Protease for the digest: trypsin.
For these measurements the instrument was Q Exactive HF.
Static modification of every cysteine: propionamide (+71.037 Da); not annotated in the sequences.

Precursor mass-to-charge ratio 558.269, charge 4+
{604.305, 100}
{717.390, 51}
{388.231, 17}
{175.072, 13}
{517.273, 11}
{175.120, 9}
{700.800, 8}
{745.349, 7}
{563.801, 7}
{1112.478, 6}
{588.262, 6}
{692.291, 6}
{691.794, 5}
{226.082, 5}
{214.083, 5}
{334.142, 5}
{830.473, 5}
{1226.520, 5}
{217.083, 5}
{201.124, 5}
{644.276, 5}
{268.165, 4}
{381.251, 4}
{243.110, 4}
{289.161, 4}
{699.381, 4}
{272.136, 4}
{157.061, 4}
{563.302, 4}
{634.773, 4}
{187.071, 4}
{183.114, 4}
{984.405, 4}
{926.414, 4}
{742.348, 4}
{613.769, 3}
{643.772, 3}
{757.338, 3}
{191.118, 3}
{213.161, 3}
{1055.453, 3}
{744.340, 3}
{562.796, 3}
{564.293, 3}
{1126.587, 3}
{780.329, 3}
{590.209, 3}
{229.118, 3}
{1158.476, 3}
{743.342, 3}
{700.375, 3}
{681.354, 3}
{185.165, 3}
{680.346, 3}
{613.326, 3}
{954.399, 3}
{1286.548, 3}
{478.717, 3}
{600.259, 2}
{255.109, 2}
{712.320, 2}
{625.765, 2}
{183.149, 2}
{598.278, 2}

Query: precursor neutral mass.
It is 2229.047 Da, since (m/z − 1.00728) × 4 gives that value.

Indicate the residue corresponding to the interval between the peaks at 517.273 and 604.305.
The gap equals 87.032 and corresponds to serine (S), which has a residue mass of 87.032.

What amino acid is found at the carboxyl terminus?
The residue is arginine (R).

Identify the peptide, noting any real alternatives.
SSGGGEDVHQGFQNLLSEVNR 99%

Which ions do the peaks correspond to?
{"y_1": 175.120, "y_2": 289.161, "y_3": 388.231, "y_4": 517.273, "y_5": 604.305, "y_6": 717.390, "y_7": 830.473, "b_2": 175.072, "b_7": 590.209, "b_10": 954.399, "b_12": 1158.476, "b_13": 1286.548, "b_13++": 643.772, "b_14++": 700.800, "b_15++": 757.338, "y_2-NH3": 272.136, "y_6-H2O": 699.381, "b_2-H2O": 157.061, "b_3-H2O": 214.083, "b_13-H2O++": 634.773, "b_14-H2O++": 691.794, "b_14-NH3++": 692.291, "internal LS-H2O": 183.114, "internal GE": 187.071, "internal LS": 201.124, "internal SE": 217.083, "internal EV": 229.118, "internal QN": 243.110, "b_13++ M+1": 644.276}

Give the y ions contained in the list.
y1, y2, y3, y4, y5, y6 and y7.

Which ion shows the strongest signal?
The peak at m/z 604.305 is assigned to y_5, which represents the last 5 residues (SEVNR), charge 1+.

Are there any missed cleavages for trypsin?
Zero.

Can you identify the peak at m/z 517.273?
m/z 517.273: y_4, the last 4 residues (EVNR), charge 1+.